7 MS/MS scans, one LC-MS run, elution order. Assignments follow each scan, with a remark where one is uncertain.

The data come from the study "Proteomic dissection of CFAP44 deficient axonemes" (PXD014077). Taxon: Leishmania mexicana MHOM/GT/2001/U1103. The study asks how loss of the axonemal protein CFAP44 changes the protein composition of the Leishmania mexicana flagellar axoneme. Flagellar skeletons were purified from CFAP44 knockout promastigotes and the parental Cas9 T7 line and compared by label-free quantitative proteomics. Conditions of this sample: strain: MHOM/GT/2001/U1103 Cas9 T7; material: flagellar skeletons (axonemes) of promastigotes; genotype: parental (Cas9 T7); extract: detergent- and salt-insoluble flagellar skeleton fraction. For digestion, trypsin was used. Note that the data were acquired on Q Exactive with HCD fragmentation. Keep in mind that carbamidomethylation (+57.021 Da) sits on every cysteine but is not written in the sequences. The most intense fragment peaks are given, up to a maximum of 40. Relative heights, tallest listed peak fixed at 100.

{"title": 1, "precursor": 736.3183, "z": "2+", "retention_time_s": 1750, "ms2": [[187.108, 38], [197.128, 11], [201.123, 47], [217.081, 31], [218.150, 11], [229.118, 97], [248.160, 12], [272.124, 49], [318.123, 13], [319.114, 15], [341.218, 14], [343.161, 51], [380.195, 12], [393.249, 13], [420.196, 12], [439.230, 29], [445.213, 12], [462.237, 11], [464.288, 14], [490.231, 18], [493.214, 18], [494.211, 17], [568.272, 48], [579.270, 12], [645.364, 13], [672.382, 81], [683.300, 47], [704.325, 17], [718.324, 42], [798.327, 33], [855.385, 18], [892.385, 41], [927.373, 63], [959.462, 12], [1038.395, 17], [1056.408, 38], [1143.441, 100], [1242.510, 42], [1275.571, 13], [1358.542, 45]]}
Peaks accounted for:
187.108 → int. VS
201.123 → a2
217.081 → int. SE
229.118 → b2
439.230 → y3
568.272 → y4
683.300 → y5
798.327 → y6
927.373 → y7
1038.395 → y8-H2O
1056.408 → y8
1143.441 → y9
1242.510 → y10
Putative IDs:
1. IDVSEEDDETYR as its M+1 isotope (prob. 99%)

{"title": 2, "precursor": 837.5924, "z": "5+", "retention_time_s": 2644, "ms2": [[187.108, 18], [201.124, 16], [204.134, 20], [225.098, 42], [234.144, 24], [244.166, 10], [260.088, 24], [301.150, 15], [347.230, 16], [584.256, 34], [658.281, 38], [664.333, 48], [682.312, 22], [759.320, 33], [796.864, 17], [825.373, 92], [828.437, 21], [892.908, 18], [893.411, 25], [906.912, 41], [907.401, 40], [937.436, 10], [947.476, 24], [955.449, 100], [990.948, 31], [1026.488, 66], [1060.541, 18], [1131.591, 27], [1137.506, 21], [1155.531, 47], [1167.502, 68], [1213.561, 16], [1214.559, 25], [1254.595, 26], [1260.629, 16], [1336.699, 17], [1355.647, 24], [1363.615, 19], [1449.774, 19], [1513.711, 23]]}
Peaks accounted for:
187.108 → y2-NH3
201.124 → int. VT
204.134 → y2
260.088 → int. SGD
301.150 → y3-H2O
584.256 → b10++
658.281 → y6
682.312 → b12++
759.320 → y7
796.864 → b14++
825.373 → b15++
906.912 → b16++
937.436 → y9-H2O
955.449 → y9
990.948 → b18-H2O++
1026.488 → y10
1137.506 → y11-H2O
1155.531 → y11
1167.502 → b10
1214.559 → b23++
1254.595 → y12
1355.647 → y13
1363.615 → b12
1513.711 → y15
Putative IDs:
1. GCNLEHRDGQPVTQGYVSVASGDLEGTTVEAPVTHDSDGK as its M+1 isotope (prob. 90%)

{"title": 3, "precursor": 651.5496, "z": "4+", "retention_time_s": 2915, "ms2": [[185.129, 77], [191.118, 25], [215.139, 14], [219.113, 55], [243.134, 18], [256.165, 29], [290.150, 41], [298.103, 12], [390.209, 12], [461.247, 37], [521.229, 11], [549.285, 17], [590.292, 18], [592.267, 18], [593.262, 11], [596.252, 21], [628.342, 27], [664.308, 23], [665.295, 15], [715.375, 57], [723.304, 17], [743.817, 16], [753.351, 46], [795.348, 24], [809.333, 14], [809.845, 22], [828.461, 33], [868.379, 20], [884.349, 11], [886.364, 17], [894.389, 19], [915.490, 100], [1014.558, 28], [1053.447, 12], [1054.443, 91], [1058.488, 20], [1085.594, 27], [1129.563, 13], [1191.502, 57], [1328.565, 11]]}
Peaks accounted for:
185.129 → b2
215.139 → int. LE-CO
243.134 → int. LE
256.165 → b3
390.209 → y3
461.247 → y4
590.292 → y5
596.252 → y10++
743.817 → y13++
753.351 → y6
809.333 → y14++
868.379 → y7
894.389 → y16++
1054.443 → y9
1191.502 → y10
1328.565 → y11
Putative IDs:
1. LAALEADMGLMGTHHGEDYEASQR as its M+1 isotope (prob. 99%)

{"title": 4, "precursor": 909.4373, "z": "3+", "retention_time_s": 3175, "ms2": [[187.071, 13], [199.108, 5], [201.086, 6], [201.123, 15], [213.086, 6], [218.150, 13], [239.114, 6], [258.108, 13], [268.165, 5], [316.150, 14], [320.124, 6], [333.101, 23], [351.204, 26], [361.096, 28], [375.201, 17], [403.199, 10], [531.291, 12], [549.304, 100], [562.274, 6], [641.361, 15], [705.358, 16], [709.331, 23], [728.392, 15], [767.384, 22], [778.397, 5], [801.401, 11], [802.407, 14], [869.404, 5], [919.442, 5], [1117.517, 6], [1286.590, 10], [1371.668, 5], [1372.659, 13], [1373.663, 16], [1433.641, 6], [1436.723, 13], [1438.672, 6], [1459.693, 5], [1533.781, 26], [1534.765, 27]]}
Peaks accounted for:
201.123 → b2
218.150 → y2
316.150 → b3
320.124 → int. DGF
709.331 → int. PDDRPQ
728.392 → y8
767.384 → y15++
1436.723 → y14
Putative IDs:
1. TVDAEADGFVWPPDDRPQPPGSTAAK as its M+2 isotope (prob. 60%)

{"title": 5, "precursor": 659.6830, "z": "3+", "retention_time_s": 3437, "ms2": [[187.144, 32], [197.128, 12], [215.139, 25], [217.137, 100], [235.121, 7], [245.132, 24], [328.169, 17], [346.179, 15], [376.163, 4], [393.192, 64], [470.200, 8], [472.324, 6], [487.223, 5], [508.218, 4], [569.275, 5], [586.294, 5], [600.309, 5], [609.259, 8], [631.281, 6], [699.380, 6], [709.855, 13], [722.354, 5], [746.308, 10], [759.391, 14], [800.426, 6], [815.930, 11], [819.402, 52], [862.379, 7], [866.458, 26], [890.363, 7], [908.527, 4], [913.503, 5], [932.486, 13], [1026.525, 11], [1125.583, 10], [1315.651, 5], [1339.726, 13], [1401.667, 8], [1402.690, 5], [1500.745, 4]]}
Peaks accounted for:
187.144 → int. LT-CO
197.128 → int. LT-H2O
215.139 → int. LT
217.137 → a2
245.132 → b2
328.169 → b3-H2O
346.179 → b3
376.163 → y3-NH3
393.192 → y3
487.223 → int. SNER
508.218 → y4
600.309 → y10-H2O++
709.855 → y12++
722.354 → y6
759.391 → y13++
815.930 → y14++
819.402 → y7
866.458 → y15++
932.486 → y8
1401.667 → y12-NH3
1500.745 → y13-NH3
Putative IDs:
1. MLTLVSNERIPLTDSMR as its M+1 isotope (prob. 99%)

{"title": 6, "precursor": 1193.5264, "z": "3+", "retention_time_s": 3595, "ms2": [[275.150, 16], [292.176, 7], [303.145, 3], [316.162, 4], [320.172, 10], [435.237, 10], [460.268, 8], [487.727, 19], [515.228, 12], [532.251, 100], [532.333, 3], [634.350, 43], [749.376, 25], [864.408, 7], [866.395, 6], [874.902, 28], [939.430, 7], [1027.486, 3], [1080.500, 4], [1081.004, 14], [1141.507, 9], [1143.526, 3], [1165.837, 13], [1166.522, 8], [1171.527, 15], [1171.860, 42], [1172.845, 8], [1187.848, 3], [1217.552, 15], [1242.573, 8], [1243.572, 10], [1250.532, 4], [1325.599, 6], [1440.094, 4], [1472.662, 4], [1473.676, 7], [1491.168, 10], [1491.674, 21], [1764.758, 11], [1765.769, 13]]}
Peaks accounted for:
292.176 → a2
303.145 → b2-NH3
316.162 → y3-NH3
320.172 → b2
487.727 → b8++
515.228 → b4-NH3
532.251 → b4
634.350 → y6
749.376 → y7
864.408 → y8
1027.486 → y9
1141.507 → y10
1143.526 → b10-NH3
1171.527 → precursor-CH4SO+++
1171.860 → precursor-CH4SO+++ 13C
1217.552 → b11
1242.573 → y11
1243.572 → y11 13C
Putative IDs:
1. RYPN[Deamidated]GNRDSVGAM[Oxidation]LTDEYFMTNYDDSTITGR as its M+2 isotope (prob. 85%)

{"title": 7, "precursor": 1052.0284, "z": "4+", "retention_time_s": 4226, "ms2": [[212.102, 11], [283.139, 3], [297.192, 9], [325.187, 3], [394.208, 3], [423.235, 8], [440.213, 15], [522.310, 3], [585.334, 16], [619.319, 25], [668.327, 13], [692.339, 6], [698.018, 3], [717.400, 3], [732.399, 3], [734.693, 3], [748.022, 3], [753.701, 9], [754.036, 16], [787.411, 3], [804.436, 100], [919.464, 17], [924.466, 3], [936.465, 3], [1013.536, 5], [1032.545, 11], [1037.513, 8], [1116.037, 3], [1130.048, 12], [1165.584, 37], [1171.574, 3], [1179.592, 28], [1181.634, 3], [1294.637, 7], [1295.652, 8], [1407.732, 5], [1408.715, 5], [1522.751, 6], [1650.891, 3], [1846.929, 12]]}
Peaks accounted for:
212.102 → int. PN
283.139 → int. PNA
325.187 → int. PGGI
394.208 → y7-NH3++
423.235 → y3
440.213 → int. IDPN
619.319 → b5
732.399 → b6
734.693 → b20+++
753.701 → b21+++
754.036 → b21+++ 13C
787.411 → y7-NH3
804.436 → y7
919.464 → y8
936.465 → b17-NH3++
1032.545 → y9
1037.513 → b19++
1130.048 → b21++
1179.592 → b22++
1294.637 → y11
1407.732 → y12
1522.751 → y13
1846.929 → y17
Putative IDs:
1. RAIYDIYGEEGIRHGGTGQQGVPGGIDLDFIDPNAVFTR as its M+1 isotope (prob. 90%)